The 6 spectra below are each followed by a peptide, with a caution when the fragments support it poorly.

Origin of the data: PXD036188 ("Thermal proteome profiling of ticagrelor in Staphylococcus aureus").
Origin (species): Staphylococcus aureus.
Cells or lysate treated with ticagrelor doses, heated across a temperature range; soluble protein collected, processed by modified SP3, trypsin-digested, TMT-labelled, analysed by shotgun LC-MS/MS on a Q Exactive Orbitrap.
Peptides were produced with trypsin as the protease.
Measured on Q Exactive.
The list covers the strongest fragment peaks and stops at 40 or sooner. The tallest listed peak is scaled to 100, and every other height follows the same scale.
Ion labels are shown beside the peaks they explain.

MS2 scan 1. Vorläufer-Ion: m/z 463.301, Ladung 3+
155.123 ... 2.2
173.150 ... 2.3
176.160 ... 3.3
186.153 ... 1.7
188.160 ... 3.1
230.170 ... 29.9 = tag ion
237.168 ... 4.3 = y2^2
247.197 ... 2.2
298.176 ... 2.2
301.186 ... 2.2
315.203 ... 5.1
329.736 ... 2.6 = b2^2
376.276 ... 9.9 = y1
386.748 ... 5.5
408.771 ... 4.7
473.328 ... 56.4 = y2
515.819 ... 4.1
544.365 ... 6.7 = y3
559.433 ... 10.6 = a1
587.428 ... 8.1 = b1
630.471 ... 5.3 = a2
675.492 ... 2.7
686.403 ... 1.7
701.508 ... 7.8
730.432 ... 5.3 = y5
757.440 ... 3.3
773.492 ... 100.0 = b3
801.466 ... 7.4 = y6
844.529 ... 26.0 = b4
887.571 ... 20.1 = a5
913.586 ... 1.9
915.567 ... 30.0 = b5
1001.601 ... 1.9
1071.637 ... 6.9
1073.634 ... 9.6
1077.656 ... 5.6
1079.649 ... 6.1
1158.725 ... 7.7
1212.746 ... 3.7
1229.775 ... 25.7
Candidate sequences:
  [TMT6plex]-K[TMT6plex]ADAAPK[TMT6plex], 99%
Modified residues: a TMT 6/10/11-plex tag on the N-terminus, a TMT 6/10/11-plex tag on K1 and a TMT 6/10/11-plex tag on K7 | Chemical formula: C54[13C]12H113N12[15N]3O16

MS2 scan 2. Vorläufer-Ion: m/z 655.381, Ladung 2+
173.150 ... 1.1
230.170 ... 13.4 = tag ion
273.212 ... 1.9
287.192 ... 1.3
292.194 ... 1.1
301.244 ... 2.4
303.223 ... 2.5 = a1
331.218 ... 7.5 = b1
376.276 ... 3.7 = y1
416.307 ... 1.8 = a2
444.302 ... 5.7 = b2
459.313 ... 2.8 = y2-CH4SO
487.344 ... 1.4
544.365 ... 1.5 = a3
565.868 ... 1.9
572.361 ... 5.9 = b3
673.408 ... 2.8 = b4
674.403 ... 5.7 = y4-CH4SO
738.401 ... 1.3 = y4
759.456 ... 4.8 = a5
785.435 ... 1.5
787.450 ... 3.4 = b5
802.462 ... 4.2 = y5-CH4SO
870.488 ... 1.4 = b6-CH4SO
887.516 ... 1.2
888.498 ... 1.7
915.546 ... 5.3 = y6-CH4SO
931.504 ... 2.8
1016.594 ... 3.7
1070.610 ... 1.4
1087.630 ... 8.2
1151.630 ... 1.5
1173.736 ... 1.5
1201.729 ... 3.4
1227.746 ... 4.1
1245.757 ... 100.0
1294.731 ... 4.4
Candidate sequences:
  [TMT6plex]-TLQTNM[Oxidation]K[TMT6plex], 99%
Modified residues: a TMT 6/10/11-plex tag on the N-terminus, oxidation on M6 and a TMT 6/10/11-plex tag on K7 | Chemical formula: C50[13C]8H102N12[15N]2O17S

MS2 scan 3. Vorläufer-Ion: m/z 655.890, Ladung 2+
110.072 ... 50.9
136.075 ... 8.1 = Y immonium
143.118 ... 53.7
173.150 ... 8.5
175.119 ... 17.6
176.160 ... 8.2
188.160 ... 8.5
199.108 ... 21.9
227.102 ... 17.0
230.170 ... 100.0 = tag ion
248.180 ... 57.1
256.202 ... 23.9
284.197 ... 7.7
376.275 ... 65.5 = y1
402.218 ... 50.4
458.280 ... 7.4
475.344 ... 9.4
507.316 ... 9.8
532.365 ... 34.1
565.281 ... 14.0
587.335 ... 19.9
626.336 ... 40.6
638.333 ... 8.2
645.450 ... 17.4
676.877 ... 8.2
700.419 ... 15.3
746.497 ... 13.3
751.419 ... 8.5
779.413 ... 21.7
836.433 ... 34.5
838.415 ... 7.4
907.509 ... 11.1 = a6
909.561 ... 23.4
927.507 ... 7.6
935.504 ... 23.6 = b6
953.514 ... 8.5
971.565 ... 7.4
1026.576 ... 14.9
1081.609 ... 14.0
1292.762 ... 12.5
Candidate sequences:
  [TMT6plex]-SVENYIK[TMT6plex], 40%
  other, 60%

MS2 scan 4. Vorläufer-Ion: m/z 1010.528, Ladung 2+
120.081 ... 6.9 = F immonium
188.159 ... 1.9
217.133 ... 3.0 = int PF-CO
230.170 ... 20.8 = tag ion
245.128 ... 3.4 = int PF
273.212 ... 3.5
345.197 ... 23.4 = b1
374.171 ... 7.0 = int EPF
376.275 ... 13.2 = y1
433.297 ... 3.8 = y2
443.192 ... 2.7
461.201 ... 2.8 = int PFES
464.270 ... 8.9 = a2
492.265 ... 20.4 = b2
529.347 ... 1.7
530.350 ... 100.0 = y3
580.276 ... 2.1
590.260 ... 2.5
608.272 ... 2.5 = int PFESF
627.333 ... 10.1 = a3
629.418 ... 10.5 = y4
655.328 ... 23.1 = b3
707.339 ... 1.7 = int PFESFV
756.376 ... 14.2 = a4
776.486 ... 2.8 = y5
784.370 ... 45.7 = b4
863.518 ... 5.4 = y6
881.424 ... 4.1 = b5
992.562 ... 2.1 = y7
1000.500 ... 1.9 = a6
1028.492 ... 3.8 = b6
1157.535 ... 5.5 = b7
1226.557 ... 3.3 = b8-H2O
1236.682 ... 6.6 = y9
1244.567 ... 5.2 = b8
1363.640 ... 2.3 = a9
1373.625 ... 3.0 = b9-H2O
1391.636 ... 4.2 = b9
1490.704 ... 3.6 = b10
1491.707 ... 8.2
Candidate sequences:
  [TMT6plex]-DFYEPFESFVPGK[TMT6plex], 99%
Modified residues: a TMT 6/10/11-plex tag on the N-terminus and a TMT 6/10/11-plex tag on K13 | Chemical formula: C92[13C]8H140N16[15N]2O26

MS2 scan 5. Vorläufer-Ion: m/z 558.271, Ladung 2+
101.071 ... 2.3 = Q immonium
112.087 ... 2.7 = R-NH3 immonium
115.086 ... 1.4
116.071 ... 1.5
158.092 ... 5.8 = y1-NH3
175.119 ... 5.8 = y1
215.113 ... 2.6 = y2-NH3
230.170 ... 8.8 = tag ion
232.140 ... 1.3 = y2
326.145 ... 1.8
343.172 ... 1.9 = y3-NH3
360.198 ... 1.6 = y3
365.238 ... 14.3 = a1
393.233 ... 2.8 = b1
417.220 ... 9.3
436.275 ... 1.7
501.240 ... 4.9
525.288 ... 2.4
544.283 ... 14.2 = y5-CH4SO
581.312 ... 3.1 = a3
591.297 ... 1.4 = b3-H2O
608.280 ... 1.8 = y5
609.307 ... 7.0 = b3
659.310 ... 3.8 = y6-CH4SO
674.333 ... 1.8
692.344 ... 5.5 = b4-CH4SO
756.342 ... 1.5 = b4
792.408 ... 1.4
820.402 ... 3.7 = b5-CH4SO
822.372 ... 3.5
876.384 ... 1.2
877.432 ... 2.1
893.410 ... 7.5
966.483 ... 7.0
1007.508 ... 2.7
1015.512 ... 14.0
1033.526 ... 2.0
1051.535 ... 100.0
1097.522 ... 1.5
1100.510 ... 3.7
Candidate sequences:
  [TMT6plex]-YDTM[Oxidation]QGR, 99%
Modified residues: a TMT 6/10/11-plex tag on the N-terminus and oxidation on M4 | Chemical formula: C43[13C]4H75N12[15N]O16S

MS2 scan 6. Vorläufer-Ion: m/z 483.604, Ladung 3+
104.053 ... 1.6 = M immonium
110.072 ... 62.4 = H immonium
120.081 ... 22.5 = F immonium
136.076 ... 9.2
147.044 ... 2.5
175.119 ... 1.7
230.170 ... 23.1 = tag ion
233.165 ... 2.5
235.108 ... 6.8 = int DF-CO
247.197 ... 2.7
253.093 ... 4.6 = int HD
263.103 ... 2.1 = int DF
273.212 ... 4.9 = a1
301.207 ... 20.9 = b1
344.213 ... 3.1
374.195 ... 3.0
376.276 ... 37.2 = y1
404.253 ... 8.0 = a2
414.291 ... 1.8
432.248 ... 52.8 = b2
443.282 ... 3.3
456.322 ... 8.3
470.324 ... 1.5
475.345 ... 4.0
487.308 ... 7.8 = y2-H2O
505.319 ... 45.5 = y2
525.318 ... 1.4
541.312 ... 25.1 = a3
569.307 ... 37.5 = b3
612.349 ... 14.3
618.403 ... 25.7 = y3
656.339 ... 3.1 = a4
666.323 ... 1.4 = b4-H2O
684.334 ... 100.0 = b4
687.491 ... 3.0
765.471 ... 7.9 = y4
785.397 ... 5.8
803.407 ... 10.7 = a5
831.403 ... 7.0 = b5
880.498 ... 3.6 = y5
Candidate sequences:
  [TMT6plex]-AMHDFLEK[TMT6plex], 99%
Modified residues: a TMT 6/10/11-plex tag on the N-terminus and a TMT 6/10/11-plex tag on K8 | Chemical formula: C60[13C]8H107N13[15N]2O17S